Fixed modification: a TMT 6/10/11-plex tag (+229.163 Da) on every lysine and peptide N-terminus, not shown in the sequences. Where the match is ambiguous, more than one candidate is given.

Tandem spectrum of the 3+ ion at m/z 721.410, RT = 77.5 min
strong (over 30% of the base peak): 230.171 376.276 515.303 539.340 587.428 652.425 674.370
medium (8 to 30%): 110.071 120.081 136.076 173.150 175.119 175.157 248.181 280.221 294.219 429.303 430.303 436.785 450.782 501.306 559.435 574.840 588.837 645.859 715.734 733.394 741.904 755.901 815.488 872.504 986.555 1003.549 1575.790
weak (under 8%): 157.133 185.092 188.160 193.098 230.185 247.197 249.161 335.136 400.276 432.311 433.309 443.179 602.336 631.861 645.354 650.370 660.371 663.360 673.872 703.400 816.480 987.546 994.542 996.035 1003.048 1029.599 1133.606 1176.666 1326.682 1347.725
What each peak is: imm F = 120.081, imm Y = 136.076, internal PS = 185.092, intact tag = 230.171, b1^2+ = 294.219, internal NGY = 335.136, y1 = 376.276, internal PSEE = 443.179, b4^2+ = 450.782, b5^2+ = 515.303, y2 = 539.340, a1 = 559.435, b1 = 587.428, b6^2+ = 588.837, b7^2+ = 645.859, y3 = 652.425, b8^2+ = 674.370, precursor-NH3^3+ = 715.734, b9^2+ = 755.901, y4 = 815.488, y5 = 872.504, y6 = 986.555, b5 = 1029.599, b6 = 1176.666, b8 = 1347.725, y11 = 1575.790
Sequence: KPSEEFNGYLYK (0.99)
Modified residues: only the fixed ones | Elemental formula: C93[13C]12H159N18[15N]3O27 | Explained intensity: 65% | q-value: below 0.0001 | Species: Homo sapiens | Order not shown by the fragments: P2-E4

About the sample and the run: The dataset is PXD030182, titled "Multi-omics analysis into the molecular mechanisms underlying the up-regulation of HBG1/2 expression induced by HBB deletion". This sample is of Homo sapiens origin. Recorded for this sample: strain: HUDEP2; material: cells; mixed conditions: wild type and HBB knockout. Digested with trypsin. Note that the data were acquired on LTQ Orbitrap with HCD fragmentation.